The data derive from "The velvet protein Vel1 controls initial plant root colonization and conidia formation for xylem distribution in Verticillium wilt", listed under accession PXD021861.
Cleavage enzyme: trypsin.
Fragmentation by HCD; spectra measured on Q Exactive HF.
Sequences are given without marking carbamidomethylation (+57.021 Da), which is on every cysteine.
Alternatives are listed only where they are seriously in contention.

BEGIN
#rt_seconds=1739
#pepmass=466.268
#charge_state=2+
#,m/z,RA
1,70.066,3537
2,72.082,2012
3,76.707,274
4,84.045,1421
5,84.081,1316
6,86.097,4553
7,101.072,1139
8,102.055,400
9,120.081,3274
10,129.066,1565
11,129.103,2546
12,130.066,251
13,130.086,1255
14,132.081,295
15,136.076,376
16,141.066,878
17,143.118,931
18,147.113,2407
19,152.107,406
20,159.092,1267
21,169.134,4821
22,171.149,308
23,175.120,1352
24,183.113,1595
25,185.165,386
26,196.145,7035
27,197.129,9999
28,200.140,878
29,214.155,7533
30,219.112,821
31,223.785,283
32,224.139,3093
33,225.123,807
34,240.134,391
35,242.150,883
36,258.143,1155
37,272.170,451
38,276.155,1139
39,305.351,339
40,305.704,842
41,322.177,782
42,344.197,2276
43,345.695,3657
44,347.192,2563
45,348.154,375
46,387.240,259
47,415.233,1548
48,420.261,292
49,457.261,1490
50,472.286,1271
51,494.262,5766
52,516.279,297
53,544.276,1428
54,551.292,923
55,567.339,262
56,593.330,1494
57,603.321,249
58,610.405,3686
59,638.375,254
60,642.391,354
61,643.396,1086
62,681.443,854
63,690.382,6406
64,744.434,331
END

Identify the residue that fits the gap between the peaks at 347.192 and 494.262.
A residue mass of 147.068, that of phenylalanine (F), matches the observed gap of 147.070.

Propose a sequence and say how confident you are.
QLPVFAEK (99%)

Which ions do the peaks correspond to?
- 197.129: int. PV
- 214.155: a2
- 690.382: y6
- 494.262: y4
- 169.134: int. PV-CO
- 86.097: immonium L/I
- 345.695: y6++
- 70.066: immonium P
- 120.081: immonium F
- 224.139: b2-H2O
- 347.192: y3
- 129.103: y1-H2O
- 147.113: y1
- 344.197: int. PVF
- 72.082: immonium V
- 415.233: int. PVFA
- 593.330: y5
- 457.261: precursor-H2O++
- 544.276: int. PVFAE
- 84.045: immonium E-H2O
- 84.081: immonium K-NH3
- 130.086: y1-NH3
- 258.143: y2-H2O
- 101.072: a1
- 276.155: y2
- 242.150: b2
- 219.112: int. FA
- 225.123: b2-NH3
- 322.177: b3-NH3
- 102.055: immonium E
- 348.154: int. FAE
- 420.261: b4-H2O